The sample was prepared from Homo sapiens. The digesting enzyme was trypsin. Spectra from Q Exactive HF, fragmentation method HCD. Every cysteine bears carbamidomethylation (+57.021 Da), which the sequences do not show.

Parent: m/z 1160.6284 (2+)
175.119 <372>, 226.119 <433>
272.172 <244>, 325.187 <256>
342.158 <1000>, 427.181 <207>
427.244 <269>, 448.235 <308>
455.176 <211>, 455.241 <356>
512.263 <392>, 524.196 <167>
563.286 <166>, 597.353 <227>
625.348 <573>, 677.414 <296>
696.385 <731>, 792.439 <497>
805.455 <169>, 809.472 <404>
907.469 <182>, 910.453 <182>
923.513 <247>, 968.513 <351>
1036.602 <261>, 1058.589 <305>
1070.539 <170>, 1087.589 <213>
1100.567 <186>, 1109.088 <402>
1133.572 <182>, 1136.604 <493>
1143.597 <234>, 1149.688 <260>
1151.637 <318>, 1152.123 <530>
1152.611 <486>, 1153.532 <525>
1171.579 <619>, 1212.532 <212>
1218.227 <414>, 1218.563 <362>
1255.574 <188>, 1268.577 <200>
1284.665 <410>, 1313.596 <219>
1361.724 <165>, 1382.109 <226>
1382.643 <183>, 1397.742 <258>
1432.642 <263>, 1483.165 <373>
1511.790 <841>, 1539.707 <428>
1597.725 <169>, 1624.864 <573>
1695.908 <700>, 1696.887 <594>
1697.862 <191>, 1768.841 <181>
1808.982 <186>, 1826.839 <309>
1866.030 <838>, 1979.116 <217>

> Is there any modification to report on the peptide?
The answer is no.

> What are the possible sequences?
- FGHLGLAINLITYDDRFNLK (high, 99%)

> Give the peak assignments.
b3+ 342.158; a4+ 427.244; b4+ 455.241; b5+ 512.263; a6+ 597.353; b6+ 625.348; y5+ 677.414; b7+ 696.385; y6+ 792.439; b8+ 809.472; y7+ 907.469; b9+ 923.513; b10+ 1036.602; y18++ 1058.589; y8+ 1070.539; b19++ 1087.589; b11+ 1149.688; p-H2O++ 1151.637; p-NH3++ 1152.123; y9+ 1171.579; y10+ 1284.665; y11+ 1397.742; y12+ 1511.790; y13+ 1624.864; y14+ 1695.908; y15+ 1808.982; y16+ 1866.030; y17+ 1979.116

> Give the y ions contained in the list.
y5, y6, y7, y8, y9, y10, y11, y12, y13, y14, y15, y16, y17 and y18.

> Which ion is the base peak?
The peak at m/z 342.158 is assigned to b3+, which represents the first 3 residues (FGH), charge 1+.

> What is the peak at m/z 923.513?
The peak at m/z 923.513 is b9+: the first 9 residues (FGHLGLAIN), charge 1+.